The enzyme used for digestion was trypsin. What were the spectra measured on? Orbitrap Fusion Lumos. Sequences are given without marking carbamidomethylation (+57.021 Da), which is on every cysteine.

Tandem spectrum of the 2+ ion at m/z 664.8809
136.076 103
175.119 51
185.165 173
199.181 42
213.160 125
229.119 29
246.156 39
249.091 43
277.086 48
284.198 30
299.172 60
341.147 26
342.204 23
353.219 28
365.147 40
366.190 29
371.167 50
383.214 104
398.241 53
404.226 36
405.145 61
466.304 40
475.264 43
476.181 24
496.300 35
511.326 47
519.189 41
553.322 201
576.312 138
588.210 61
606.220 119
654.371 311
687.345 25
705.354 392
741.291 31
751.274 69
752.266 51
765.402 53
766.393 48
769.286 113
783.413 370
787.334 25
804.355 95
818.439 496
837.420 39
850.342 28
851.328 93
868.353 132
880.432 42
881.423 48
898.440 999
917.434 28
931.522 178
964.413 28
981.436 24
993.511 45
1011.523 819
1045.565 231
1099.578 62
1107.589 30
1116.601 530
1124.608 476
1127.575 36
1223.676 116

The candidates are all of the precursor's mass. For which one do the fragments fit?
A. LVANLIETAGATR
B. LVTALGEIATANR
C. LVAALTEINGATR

A, that is, LVANLIETAGATR. b and y ions matched to peaks: 13 for A, 3 for B and 6 for C.

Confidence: high, 99%
Marked peaks:
* 175.119 = y1
* 185.165 = a2
* 213.160 = b2
* 284.198 = b3
* 299.172 = internal-ANL
* 398.241 = b4
* 404.226 = y4
* 475.264 = y5
* 511.326 = b5
* 576.312 = y6
* 687.345 = y7-H2O
* 705.354 = y7
* 818.439 = y8
* 931.522 = y9
* 1045.565 = y10
* 1099.578 = y11-NH3
* 1116.601 = y11